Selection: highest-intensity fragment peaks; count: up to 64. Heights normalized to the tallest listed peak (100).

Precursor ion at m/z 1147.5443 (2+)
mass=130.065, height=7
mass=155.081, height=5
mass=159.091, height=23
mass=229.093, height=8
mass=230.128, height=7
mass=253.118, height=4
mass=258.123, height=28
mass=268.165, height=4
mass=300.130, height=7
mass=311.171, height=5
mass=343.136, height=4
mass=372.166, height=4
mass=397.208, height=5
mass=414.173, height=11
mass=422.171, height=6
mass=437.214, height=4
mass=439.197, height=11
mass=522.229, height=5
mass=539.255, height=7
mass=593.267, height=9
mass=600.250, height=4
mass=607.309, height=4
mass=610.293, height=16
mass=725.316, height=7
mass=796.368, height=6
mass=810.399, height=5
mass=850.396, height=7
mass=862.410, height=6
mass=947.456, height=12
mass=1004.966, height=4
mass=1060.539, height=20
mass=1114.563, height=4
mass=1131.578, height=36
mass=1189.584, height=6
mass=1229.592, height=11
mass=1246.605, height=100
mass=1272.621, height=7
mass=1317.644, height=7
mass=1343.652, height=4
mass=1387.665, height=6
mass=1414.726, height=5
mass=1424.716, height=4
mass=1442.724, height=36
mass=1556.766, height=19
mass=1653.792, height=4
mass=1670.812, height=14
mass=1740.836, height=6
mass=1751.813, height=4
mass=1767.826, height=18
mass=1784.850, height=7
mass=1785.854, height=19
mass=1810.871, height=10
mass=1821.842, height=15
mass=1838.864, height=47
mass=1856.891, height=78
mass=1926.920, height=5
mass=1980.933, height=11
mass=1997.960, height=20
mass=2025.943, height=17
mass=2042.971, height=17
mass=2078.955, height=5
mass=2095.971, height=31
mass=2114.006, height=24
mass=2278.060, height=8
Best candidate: GPLENLADHLADPVNNNAWAY (prob. 99%)
Mods: none | Formula: C102H148N28O33 | Share of listed intensity explained: 61% | Cleavages seen: 15 of 20 | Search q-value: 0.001 | Termini: one end was not made by the enzyme | Stretches of unproven order: G1-P2, N5-D8, A20-Y21
What each peak is:
b2: 155.081
imm W: 159.091
internal-NN: 229.093
internal-AW-CO: 230.128
y2: 253.118
internal-AW: 258.123
b3: 268.165
internal-NNA: 300.130
internal-PVN: 311.171
internal-NNN: 343.136
internal-NAW: 372.166
b4: 397.208
internal-NNNA: 414.173
internal-LADH: 437.214
y3: 439.197
internal-PVNNN: 539.255
b6-NH3: 607.309
internal-PVNNNA: 610.293
b8: 810.399
b9: 947.456
y18-H2O 2+: 1004.966
b10: 1060.539
b11: 1131.578
b12: 1246.605
b13: 1343.652
a14: 1414.726
b14-H2O: 1424.716
b14: 1442.724
b15: 1556.766
b16-NH3: 1653.792
b16: 1670.812
b17-NH3: 1767.826
b17: 1784.850
b18-NH3: 1838.864
b20-NH3: 2095.971

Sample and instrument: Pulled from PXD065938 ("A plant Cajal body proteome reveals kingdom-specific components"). Organism of origin: Nicotiana benthamiana. Conditions of this sample: material: leaf nuclear fractions and isolated Cajal bodies; extract: fluorescence-activated sorted nuclei and particles, crosslink reversed; method: label-free, Orbitrap Exploris 480, top20 HCD; pooled peak list. Proteolysis was carried out with trypsin. Note that fragments of known charge are reported as if singly charged.